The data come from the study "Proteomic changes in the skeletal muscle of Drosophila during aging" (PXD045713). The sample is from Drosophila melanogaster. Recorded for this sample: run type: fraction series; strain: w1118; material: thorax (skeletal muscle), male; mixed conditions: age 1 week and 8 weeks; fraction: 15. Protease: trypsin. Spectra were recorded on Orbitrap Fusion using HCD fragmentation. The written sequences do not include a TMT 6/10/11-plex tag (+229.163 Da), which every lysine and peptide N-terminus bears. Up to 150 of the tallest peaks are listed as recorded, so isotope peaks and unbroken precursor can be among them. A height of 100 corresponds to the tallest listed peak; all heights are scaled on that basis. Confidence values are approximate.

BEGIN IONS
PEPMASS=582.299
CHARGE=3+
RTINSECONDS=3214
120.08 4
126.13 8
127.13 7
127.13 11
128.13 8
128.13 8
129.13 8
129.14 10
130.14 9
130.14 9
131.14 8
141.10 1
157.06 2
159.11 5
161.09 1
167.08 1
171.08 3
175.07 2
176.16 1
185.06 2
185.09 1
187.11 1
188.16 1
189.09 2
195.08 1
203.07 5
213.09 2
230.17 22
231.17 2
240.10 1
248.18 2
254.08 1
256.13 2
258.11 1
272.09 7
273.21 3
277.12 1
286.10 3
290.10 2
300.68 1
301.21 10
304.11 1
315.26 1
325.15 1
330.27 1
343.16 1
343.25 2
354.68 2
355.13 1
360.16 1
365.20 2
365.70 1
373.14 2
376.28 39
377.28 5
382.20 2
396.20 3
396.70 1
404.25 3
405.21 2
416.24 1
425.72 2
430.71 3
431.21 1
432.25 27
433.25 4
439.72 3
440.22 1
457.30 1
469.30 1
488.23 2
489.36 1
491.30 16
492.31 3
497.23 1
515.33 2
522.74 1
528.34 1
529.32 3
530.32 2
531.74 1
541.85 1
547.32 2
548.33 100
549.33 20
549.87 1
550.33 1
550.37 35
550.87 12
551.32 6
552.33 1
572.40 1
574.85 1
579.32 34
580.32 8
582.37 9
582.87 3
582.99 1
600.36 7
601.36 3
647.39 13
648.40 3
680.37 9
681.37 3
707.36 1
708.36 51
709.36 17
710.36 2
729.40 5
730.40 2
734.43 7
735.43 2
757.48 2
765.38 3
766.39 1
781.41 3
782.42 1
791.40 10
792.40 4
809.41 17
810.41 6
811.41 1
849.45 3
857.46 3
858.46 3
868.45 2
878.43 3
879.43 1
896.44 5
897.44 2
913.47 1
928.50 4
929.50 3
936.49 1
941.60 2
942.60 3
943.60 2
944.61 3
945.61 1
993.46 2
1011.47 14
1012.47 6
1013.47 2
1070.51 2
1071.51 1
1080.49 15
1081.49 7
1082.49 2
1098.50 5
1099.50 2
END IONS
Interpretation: AMFETSDSVGDK 0.99
Intensity explained: 78%; Residues whose order the peaks leave open: none
Interpreted peaks:
120.08	imm F
126.13	reporter
127.13	reporter
127.13	reporter
128.13	reporter
128.13	reporter
129.13	reporter
129.14	reporter
130.14	reporter
130.14	reporter
131.14	reporter
159.11	int(SV-CO)
161.09	int(TS-CO)
171.08	int(TS-H2O)
175.07	int(SD-CO)
185.06	int(SD-H2O)
187.11	int(SV)
189.09	int(TS)
203.07	int(SD)
230.17	intact tag
231.17	intact tag isotope
272.09	int(SDS-H2O)
273.21	a1
277.12	int(FE)
286.10	int(TSD-H2O)
290.10	int(SDS)
301.21	b1
304.11	int(TSD)
376.28	y1
377.28	y1 isotope
404.25	a2
432.25	b2
433.25	b2 isotope
491.30	y2
492.31	y2 isotope
530.32	y3-H2O
548.33	y3
549.33	y3 isotope
550.33	y3 2nd isotope
551.32	a3
552.33	a3 isotope
579.32	b3
580.32	b3 isotope
647.39	y4
648.40	y4 isotope
680.37	a4
681.37	a4 isotope
708.36	b4
709.36	b4 isotope
710.36	b4 2nd isotope
734.43	y5
735.43	y5 isotope
781.41	a5
782.42	a5 isotope
791.40	b5-H2O
792.40	b5-H2O isotope
809.41	b5
810.41	b5 isotope
811.41	b5 2nd isotope
849.45	y6
868.45	a6
878.43	b6-H2O
879.43	b6-H2O isotope
896.44	b6
897.44	b6 isotope
936.49	y7
993.46	b7-H2O
1011.47	b7
1012.47	b7 isotope
1013.47	b7 2nd isotope
1070.51	a8
1071.51	a8 isotope
1080.49	b8-H2O
1081.49	b8-H2O isotope
1082.49	b8-H2O 2nd isotope
1098.50	b8
1099.50	b8 isotope